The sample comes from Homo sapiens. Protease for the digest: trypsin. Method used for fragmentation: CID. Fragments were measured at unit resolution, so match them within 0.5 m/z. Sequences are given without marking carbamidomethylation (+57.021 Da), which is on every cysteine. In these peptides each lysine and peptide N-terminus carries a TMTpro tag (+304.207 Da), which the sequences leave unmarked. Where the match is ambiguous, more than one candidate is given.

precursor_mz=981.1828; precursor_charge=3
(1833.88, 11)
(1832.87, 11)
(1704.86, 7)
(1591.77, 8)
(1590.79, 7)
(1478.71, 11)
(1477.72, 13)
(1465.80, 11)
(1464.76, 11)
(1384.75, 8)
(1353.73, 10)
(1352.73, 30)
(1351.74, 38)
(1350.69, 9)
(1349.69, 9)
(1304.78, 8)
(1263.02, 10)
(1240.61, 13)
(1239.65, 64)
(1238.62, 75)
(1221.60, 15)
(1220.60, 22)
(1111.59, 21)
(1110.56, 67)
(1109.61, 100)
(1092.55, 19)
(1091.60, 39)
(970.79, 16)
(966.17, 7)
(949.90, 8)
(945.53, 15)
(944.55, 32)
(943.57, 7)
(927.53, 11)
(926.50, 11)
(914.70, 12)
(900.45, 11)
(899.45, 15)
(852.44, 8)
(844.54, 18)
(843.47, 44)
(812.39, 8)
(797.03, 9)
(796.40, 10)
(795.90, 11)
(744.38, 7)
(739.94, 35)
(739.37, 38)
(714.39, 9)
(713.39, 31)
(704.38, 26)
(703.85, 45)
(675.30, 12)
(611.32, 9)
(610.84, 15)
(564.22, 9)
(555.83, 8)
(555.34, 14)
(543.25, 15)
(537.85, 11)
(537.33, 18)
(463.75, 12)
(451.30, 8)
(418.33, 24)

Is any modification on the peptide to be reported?
No modifications to list.

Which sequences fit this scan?
1) LPDNVTFEEGALIEPLSVGIHACR: 99%

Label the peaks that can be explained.
| m/z | ion |
|---|---|
| 418.33 | b1 |
| 451.30 | y12+++ |
| 543.25 | y4 |
| 555.34 | y10++ |
| 610.84 | b8++ or y11-H2O++ |
| 703.85 | b10++ |
| 713.39 | y6 |
| 714.39 | y6 M+1 |
| 739.37 | b11++ |
| 744.38 | b4 |
| 795.90 | b12++ |
| 812.39 | y7 |
| 843.47 | b5 |
| 844.54 | b5 M+1 |
| 852.44 | b13++ or y16-H2O++ |
| 899.45 | y8 |
| 900.45 | y8 M+1 |
| 944.55 | b6 |
| 945.53 | b6 M+1 |
| 1091.60 | b7 |
| 1109.61 | y10 |
| 1110.56 | y10 M+1 |
| 1220.60 | b8 |
| 1238.62 | y11 |
| 1239.65 | y11 M+1 |
| 1263.02 | y23++ |
| 1349.69 | b9 |
| 1350.69 | b9 M+1 |
| 1351.74 | y12 |
| 1352.73 | y12 M+1 |
| 1464.76 | y13 |
| 1465.80 | y13 M+1 |
| 1477.72 | b11 |
| 1478.71 | b11 M+1 |
| 1590.79 | b12 |
| 1591.77 | b12 M+1 |
| 1704.86 | y16-NH3 |
| 1832.87 | b14 |
| 1833.88 | b14 M+1 |

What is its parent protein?
Sorbitol dehydrogenase (SORD, Q00796), residues 143 to 166.

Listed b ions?
b1, b4, b5, b6, b7, b8, b9, b10, b11, b12 and b14.

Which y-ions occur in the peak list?
y4, y6, y7, y8, y10, y11, y12, y13 and y23.

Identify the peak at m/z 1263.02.
m/z 1263.02 is y23++: the last 23 residues (PDNVTFEEGALIEPLSVGIHACR), charge 2+.